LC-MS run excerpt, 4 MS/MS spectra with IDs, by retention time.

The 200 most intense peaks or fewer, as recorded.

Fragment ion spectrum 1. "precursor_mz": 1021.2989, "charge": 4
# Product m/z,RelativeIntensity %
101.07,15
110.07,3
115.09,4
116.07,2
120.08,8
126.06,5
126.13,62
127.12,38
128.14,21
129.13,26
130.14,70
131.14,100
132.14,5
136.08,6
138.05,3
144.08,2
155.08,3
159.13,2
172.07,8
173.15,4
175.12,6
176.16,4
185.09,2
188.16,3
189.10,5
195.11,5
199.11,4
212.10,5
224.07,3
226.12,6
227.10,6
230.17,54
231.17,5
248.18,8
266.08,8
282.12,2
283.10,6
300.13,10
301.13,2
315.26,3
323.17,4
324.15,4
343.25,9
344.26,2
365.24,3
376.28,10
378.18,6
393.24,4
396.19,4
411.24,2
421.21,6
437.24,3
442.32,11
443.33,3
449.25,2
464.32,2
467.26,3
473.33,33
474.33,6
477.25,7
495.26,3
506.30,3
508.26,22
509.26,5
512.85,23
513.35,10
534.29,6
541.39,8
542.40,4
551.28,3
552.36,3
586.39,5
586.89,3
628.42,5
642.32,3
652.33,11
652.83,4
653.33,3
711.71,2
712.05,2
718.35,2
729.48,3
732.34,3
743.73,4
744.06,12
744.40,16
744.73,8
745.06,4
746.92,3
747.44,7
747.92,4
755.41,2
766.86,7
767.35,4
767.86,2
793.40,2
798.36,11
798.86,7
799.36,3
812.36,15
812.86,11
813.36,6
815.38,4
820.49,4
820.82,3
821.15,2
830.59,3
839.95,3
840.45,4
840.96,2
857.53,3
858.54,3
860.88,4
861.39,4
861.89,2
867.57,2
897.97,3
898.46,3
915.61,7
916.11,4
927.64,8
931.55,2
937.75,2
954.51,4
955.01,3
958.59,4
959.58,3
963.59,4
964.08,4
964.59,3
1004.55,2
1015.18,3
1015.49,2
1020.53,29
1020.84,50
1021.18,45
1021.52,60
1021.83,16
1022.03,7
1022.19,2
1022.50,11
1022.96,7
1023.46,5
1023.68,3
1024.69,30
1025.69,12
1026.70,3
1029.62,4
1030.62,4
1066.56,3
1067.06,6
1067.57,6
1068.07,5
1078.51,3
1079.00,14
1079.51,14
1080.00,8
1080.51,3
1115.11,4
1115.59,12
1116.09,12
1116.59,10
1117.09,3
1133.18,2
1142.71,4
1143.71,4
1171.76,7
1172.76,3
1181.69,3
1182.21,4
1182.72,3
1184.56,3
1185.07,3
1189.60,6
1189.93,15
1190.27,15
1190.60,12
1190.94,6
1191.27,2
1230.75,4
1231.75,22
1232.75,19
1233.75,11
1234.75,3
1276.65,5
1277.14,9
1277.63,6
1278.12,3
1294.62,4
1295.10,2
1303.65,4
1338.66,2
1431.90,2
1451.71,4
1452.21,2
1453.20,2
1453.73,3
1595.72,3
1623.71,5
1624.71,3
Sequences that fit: {"[TMT6plex]-C[Carbamidomethyl]K[TMT6plex]PSPC[Carbamidomethyl]DC[Carbamidomethyl]C[Carbamidomethyl]PPPELPGGPSVFIFPPK[TMT6plex]PK[TMT6plex]": "90%"}
Mass error: +4.7 ppm
Species: Bos taurus
Precursor neutral mass: 4081.166 Da
Fragment matches:
  131.14 tag reporter
  130.14 tag reporter
  126.13 tag reporter
  230.17 intact tag
  127.12 tag reporter
  473.33 y2
  1024.69 y5
  129.13 tag reporter
  512.85 y5^2
  128.14 tag reporter
  812.36 b9^2
  1079.00 b14^2
  1079.51 b14^2 isotope
  1025.69 y5 isotope
  652.33 b7^2
  812.86 b9^2 isotope
  376.28 y1
  513.35 y5^2 isotope
  120.08 imm(F)
  927.64 y4
  1080.00 b14^2 2nd isotope
  1171.76 y6
  474.33 y2 isotope
  813.36 b9^2 2nd isotope
  421.21 PPPE internal
  534.29 PPPEL internal
  212.10 PGG internal
  586.39 y6^2
  132.14 tag reporter isotope
  231.17 intact tag isotope
  1623.71 b9
  820.49 y19^3
  861.39 b10^2 isotope
  324.15 PPE internal
  963.59 y14^2
  860.88 b10^2
  396.19 PGGPS internal
  652.83 b7^2 isotope
  1303.65 b7
  1172.76 y6 isotope
  1080.51 b14^2 3rd isotope
  1184.56 b17^2
  820.82 y19^3 isotope
  1624.71 b9 isotope
  1595.72 a9
  437.24 PPEL internal
  495.26 PGGPSV internal
  1026.70 y5 2nd isotope
  830.59 y3
  1181.69 y18^2
  653.33 b7^2 2nd isotope
  586.89 y6^2 isotope
  732.34 b8^2
  551.28 PELPGG internal
  931.55 b4
  464.32 y4^2
  1133.18 y17^2
  861.89 b10^2 2nd isotope
  1431.90 y8
  821.15 y19^3 2nd isotope

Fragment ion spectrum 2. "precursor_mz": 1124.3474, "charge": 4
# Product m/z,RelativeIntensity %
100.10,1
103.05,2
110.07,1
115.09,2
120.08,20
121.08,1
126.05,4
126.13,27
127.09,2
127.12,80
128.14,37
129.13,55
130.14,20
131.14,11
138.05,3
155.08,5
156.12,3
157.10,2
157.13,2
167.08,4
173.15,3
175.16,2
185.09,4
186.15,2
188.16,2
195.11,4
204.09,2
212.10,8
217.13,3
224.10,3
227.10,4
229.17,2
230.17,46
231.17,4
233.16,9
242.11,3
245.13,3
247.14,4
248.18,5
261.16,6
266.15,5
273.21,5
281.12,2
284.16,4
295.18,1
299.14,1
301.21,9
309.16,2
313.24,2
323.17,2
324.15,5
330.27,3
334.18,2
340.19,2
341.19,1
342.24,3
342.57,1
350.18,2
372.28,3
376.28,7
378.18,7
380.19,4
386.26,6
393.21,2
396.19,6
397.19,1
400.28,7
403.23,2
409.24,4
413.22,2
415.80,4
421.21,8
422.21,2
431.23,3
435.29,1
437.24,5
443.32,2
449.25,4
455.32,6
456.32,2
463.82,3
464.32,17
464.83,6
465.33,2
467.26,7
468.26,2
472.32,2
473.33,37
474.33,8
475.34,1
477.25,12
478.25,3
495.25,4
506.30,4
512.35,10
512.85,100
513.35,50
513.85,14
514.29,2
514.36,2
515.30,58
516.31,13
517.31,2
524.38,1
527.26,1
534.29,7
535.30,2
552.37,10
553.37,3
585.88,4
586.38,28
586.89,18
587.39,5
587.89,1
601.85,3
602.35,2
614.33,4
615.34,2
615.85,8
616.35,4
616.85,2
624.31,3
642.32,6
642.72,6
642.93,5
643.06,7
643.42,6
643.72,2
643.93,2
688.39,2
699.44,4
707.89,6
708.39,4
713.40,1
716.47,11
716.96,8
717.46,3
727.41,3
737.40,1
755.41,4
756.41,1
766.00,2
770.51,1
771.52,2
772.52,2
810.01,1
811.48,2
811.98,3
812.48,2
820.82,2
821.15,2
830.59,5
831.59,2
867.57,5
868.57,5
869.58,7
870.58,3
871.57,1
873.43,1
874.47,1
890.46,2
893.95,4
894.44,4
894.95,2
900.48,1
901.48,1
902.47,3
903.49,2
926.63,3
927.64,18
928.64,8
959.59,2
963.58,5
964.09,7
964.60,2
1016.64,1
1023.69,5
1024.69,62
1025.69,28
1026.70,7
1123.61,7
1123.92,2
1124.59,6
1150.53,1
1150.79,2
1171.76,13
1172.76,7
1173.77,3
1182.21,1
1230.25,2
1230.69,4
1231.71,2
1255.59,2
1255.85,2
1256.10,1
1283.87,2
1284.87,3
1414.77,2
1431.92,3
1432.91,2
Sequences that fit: {"[TMT6plex]-VDPTC[Carbamidomethyl]K[TMT6plex]PSPC[Carbamidomethyl]DC[Carbamidomethyl]C[Carbamidomethyl]PPPELPGGPSVFIFPPK[TMT6plex]PK[TMT6plex]": "90%"}
Mass error: +3.9 ppm
Species: Bos taurus
Precursor neutral mass: 4493.360 Da
Fragment matches:
  512.85 y5^2
  127.12 tag reporter
  1024.69 y5
  129.13 tag reporter
  513.35 y5^2 isotope
  230.17 intact tag
  473.33 y2
  128.14 tag reporter
  1025.69 y5 isotope
  586.38 y6^2
  126.13 tag reporter
  130.14 tag reporter
  120.08 imm(F)
  927.64 y4
  586.89 y6^2 isotope
  464.32 y4^2
  513.85 y5^2 2nd isotope
  1171.76 y6
  131.14 tag reporter
  552.37 PPK[TMT6plex] internal
  233.16 FI-28 internal
  928.64 y4 isotope
  474.33 y2 isotope
  421.21 PPPE internal
  212.10 PGG internal
  1026.70 y5 2nd isotope
  376.28 y1
  1172.76 y6 isotope
  964.09 y14^2 isotope
  643.06 y14^3 isotope
  534.29 PPPEL internal
  464.83 y4^2 isotope
  261.16 FI internal
  396.19 PGGPS internal
  455.32 y2-18
  642.72 y14^3
  642.93 y7^2
  830.59 y3
  324.15 PPE internal
  963.58 y14^2
  155.08 PG internal
  587.39 y6^2 2nd isotope
  266.15 PSV-18 internal
  437.24 PPEL internal
  195.11 PP internal
  167.08 PS-18 internal
  495.25 PGGPSV internal
  284.16 PSV internal
  227.10 PE internal
  185.09 PS internal
  415.80 y3^2
  699.44 FPPK[TMT6plex] internal
  231.17 intact tag isotope
  247.14 VF internal
  1431.92 y8
  431.23 PSVF internal
  217.13 FP-28 internal
  342.24 y5^3
  1173.77 y6 2nd isotope
  224.10 GPS-18 internal
  242.11 GPS internal
  245.13 FP internal
  553.37 PPK[TMT6plex] internal isotope
  127.09 PG-28 internal
  964.60 y14^2 2nd isotope
  831.59 y3 isotope
  340.19 PEL internal
  535.30 PPPEL internal isotope
  334.18 SVF internal
  514.36 y5^2 3rd isotope
  766.00 y9^2
  309.16 PGGP internal
  1432.91 y8 isotope
  422.21 PPPE internal isotope
  465.33 y4^2 2nd isotope
  157.10 PS-28 internal
  456.32 y2-18 isotope
  397.19 PGGPS internal isotope
  299.14 GGPS internal
  587.89 y6^2 3rd isotope
  121.08 imm(F) isotope
  342.57 y5^3 isotope
  475.34 y2 2nd isotope
  901.48 PTC[Carbamidomethyl]K[TMT6plex]PS internal isotope
  900.48 PTC[Carbamidomethyl]K[TMT6plex]PS internal

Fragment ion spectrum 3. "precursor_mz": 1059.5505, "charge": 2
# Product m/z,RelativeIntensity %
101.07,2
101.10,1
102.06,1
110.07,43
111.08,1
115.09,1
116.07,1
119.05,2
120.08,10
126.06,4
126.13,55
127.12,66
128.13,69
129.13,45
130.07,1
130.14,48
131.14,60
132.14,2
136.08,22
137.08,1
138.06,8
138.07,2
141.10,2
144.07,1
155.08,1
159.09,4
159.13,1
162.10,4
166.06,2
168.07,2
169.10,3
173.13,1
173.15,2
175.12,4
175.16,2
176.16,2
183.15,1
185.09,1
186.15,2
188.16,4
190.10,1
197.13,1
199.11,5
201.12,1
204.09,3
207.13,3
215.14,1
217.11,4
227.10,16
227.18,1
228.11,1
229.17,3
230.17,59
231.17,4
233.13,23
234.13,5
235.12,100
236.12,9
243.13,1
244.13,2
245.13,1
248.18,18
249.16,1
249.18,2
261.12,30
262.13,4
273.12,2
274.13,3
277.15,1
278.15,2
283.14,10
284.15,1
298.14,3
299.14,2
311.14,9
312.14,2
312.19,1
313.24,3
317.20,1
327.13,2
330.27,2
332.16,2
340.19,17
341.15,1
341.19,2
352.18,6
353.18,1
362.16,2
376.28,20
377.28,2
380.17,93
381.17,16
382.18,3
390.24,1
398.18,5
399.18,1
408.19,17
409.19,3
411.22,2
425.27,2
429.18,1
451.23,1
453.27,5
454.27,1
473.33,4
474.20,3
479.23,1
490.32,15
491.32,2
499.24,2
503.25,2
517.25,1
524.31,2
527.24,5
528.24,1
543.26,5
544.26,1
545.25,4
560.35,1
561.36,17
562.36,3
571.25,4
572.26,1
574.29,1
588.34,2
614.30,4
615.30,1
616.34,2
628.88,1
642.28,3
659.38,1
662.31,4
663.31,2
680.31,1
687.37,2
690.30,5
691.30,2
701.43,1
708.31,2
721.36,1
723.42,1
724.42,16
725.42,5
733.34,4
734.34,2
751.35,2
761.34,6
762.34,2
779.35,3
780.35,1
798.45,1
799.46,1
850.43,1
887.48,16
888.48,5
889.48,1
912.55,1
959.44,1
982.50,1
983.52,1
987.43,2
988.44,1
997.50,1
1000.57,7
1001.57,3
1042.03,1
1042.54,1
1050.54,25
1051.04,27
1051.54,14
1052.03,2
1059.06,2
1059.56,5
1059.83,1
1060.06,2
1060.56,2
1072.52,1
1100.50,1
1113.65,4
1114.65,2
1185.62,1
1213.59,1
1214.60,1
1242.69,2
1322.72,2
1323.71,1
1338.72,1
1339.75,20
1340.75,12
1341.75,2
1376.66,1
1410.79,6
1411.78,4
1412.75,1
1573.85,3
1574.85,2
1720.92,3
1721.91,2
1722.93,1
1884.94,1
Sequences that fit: {"HPYFYAPELLYYANK[TMT6plex]": "99%"}
Mass error: +1.9 ppm
Species: Bos taurus
Precursor neutral mass: 2117.086 Da
Fragment matches:
  235.12 b2
  380.17 b3-18
  128.13 tag reporter
  127.12 tag reporter
  131.14 tag reporter
  230.17 intact tag
  126.13 tag reporter
  130.14 tag reporter
  129.13 tag reporter
  110.07 imm(H)
  261.12 PY internal
  1051.04 prec-18^2 isotope
  1050.54 prec-18^2
  233.13 PY-28 internal
  136.08 imm(Y)
  376.28 y1
  1339.75 y9
  561.36 y3
  408.19 PYF internal
  340.19 PEL internal
  724.42 y4
  381.17 b3-18 isotope
  887.48 y5
  227.10 PE internal
  490.32 y2
  1051.54 prec-18^2 2nd isotope
  1340.75 y9 isotope
  283.14 YF-28 internal
  120.08 imm(F)
  236.12 b2 isotope
  311.14 YF internal
  1000.57 y6
  1410.79 y10
  761.34 b6-18
  398.18 b3
  888.48 y5 isotope
  453.27 PELL internal
  234.13 PY-28 internal isotope
  725.42 y4 isotope
  690.30 b5-18
  199.11 PE-28 internal
  527.24 b4-18
  1113.65 y7
  231.17 intact tag isotope
  217.11 b2-18
  1411.78 y10 isotope
  545.25 b4
  262.13 PY internal isotope
  779.35 b6
  169.10 AP internal
  562.36 y3 isotope
  409.19 PYF internal isotope
  207.13 a2
  1720.92 y12
  382.18 FYA internal
  1573.85 y11
  298.14 APE internal
  1001.57 y6 isotope
  474.20 YFY internal
  1721.91 y12 isotope
  1341.75 y9 2nd isotope
  751.35 a6
  616.34 PELLY internal
  377.28 y1 isotope
  762.34 b6-18 isotope
  491.32 y2 isotope
  132.14 tag reporter isotope
  987.43 b8-18
  1574.85 y11 isotope
  1114.65 y7 isotope
  411.22 APEL internal
  691.30 b5-18 isotope
  332.16 YAP internal
  341.19 PEL internal isotope
  312.14 YF internal isotope
  1322.72 y9-17
  141.10 AP-28 internal
  299.14 YY-28 internal
  327.13 YY internal
  1242.69 y8
  137.08 imm(Y) isotope
  111.08 imm(H) isotope
  399.18 b3 isotope
  479.23 FYAP internal
  243.13 EL internal
  215.14 EL-28 internal
  277.15 LY internal
  284.15 YF-28 internal isotope
  988.44 b8-18 isotope
  249.16 LY-28 internal
  390.24 LLY internal
  227.18 LL internal
  102.06 imm(E)
  228.11 PE internal isotope
  982.50 y14-17^2
  454.27 PELL internal isotope
  1376.66 b11-18
  889.48 y5 2nd isotope

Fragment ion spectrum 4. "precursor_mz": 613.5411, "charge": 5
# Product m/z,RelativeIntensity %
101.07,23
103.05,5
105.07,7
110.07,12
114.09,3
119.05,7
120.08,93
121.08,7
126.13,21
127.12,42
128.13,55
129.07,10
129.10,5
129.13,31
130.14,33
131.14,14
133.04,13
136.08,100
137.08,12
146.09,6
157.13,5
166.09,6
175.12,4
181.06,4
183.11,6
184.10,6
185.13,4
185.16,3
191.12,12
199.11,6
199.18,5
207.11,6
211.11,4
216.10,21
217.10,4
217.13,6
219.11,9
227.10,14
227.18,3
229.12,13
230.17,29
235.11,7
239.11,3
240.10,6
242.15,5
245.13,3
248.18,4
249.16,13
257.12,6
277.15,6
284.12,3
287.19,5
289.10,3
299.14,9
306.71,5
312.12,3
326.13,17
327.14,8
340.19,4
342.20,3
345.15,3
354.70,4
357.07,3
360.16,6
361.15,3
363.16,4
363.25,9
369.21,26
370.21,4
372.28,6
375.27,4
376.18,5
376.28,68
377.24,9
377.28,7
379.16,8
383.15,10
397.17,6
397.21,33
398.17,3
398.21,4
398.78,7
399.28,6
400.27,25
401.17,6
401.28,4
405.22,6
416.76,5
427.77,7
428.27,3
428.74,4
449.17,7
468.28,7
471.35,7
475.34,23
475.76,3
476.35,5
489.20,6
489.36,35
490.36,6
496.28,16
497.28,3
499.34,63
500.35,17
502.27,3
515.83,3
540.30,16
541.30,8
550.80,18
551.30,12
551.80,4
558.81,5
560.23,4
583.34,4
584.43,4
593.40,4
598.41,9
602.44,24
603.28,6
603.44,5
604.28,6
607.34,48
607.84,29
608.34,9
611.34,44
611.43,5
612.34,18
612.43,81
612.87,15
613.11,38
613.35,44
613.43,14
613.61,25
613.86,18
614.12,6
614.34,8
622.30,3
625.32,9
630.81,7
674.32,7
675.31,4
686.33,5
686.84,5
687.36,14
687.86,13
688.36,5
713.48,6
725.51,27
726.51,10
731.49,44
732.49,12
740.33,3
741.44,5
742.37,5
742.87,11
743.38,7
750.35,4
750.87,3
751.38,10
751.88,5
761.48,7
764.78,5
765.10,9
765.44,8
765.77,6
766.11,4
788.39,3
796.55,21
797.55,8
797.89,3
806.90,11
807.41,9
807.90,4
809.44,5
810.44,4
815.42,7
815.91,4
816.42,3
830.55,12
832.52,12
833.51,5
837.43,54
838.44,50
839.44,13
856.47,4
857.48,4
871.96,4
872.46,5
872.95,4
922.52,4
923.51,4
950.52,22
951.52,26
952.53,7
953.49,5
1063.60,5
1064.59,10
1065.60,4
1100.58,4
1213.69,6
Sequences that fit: {"[TMT6plex]-GLVLIAFSQYLQQC[Carbamidomethyl]PFDEHVK[TMT6plex]L": "99%"}
Mass error: +0.7 ppm
Species: Bos taurus
Precursor neutral mass: 3062.669 Da
Fragment matches:
  136.08 imm(Y)
  120.08 imm(F)
  499.34 b3
  128.13 tag reporter
  607.34 y8^2
  127.12 tag reporter
  489.36 y2
  130.14 tag reporter
  129.13 tag reporter
  607.84 y8^2 isotope
  230.17 intact tag
  725.51 b5
  400.27 b2
  101.07 imm(Q)
  796.55 b6
  126.13 tag reporter
  500.35 b3 isotope
  687.36 y9^2
  131.14 tag reporter
  687.86 y9^2 isotope
  133.04 imm(C(cam))
  110.07 imm(H)
  137.08 imm(Y) isotope
  742.87 y10-17^2
  806.90 y11-17^2
  726.51 b5 isotope
  751.38 y10^2
  608.34 y8^2 2nd isotope
  807.41 y11-17^2 isotope
  797.55 b6 isotope
  379.16 SQY internal
  471.35 a3
  121.08 imm(F) isotope
  427.77 y5^2
  743.38 y10-17^2 isotope
  360.16 PFD internal
  489.20 PFDE internal
  372.28 a2
  490.36 y2 isotope
  953.49 y13^2
  287.19 b1
  872.46 y12^2 isotope
  688.36 y9^2 2nd isotope
  558.81 y7^2
  751.88 y10^2 isotope
  363.16 FSQ internal
  871.96 y12^2
  401.28 b2 isotope
  345.15 FSQ-18 internal
  361.15 SQY-18 internal
  428.27 y5^2 isotope
  114.09 y1-18

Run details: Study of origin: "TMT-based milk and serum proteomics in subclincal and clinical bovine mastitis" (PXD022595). The biological material was derived from Bos taurus. Sample details: material: serum. For digestion, trypsin was used. Recorded on Q Exactive.